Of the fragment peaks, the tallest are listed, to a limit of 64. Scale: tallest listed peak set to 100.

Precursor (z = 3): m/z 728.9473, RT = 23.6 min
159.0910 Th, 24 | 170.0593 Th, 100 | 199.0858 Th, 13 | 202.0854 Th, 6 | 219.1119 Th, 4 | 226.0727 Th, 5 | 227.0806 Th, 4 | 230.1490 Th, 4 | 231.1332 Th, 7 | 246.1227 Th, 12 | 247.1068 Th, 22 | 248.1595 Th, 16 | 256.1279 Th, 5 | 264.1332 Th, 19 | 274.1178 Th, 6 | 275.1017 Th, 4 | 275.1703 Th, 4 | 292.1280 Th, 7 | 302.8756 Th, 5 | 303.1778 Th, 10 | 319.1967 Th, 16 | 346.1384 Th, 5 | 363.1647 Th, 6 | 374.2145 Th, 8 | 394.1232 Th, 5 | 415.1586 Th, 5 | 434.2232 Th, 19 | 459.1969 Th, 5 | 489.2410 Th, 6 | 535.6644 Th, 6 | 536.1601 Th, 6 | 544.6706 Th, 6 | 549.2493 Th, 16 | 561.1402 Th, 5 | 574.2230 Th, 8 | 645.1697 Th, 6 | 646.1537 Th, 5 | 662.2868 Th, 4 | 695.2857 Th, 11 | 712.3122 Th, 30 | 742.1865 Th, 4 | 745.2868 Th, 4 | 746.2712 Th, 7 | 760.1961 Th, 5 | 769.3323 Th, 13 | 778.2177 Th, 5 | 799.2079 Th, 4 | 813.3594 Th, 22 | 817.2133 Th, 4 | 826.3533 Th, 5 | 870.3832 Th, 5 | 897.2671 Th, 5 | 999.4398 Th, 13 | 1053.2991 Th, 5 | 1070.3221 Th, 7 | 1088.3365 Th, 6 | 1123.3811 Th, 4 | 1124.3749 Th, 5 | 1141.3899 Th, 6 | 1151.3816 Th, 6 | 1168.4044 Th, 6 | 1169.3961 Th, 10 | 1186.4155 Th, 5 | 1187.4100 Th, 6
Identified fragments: [(248.1595, "y2 +TK"), (319.1967, "y3 +A"), (434.2232, "y4 +D"), (549.2493, "y5 +D"), (712.3122, "y6 +Y"), (813.3594, "y7 +T"), (999.4398, "y8 +W"), (292.1280, "b2 +QY"), (363.1647, "b3 +A"), (230.1490, "y2-H2O"), (231.1332, "y2-NH3"), (695.2857, "y6-NH3"), (274.1178, "b2-H2O"), (275.1017, "b2-NH3"), (346.1384, "b3-NH3"), (459.1969, "b4-H2O"), (897.2671, "b8-H2O"), (264.1332, "a2"), (394.1232, "YDD internal"), (159.0910, "W immonium")]
Rank 1: QYANDNGVDGVWTYDDATK + an iron(III) ion in place of three protons (+52.911 Da) (site open) (confidence 90%)
Protein's organism: Streptococcus sp.
Neutral mass: 2183.820 Da

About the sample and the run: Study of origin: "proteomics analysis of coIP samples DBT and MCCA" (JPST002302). This sample is of Mus musculus origin. Recorded for this sample: genotype: wild type; treatment: anti-DBT antibody pull-down. The digestion used trypsin. Setup: Q Exactive, HCD.